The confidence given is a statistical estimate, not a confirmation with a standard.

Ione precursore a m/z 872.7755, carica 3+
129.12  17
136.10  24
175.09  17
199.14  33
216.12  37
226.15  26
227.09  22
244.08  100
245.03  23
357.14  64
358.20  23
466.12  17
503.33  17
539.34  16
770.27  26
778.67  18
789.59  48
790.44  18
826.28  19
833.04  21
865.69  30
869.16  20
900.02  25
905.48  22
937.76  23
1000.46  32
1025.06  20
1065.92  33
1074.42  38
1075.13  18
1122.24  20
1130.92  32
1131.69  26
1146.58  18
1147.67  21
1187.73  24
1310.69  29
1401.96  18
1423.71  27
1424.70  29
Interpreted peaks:
466.12	y3
789.59	y6
1146.58	y9
1423.71	y11
826.28	y13^2
1000.46	y16^2
1074.42	y17^2
1130.92	y18^2
244.08	b2
357.14	b3
129.12	y1-H2O
226.15	b2-H2O
905.48	b15-H2O^2
216.12	a2
136.10	Imm-Y
790.44	y6 M+1
1424.70	y11 M+1
Suggested sequence: NEILFSDFNINYNNEPLLYRK (prob. 0.90)
Elemental formula: C120H178N30O36; Calculated monoisotopic mass: 2615.3020 Da; Backbone bonds with an ion: 9 of 20; Neutral mass: 2615.305 Da; Order not fixed by the main ion series: N1-E2, S6-F8, N9-I10, N11-Y12, N13-E15, P16-L18, Y19-K21

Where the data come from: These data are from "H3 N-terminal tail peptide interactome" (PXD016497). Origin (species): Xenopus laevis. The proteins were cleaved with trypsin. Fragmentation was carried out by HCD, with Orbitrap Fusion as the instrument. Expect fragment mass errors of up to 0.5 m/z.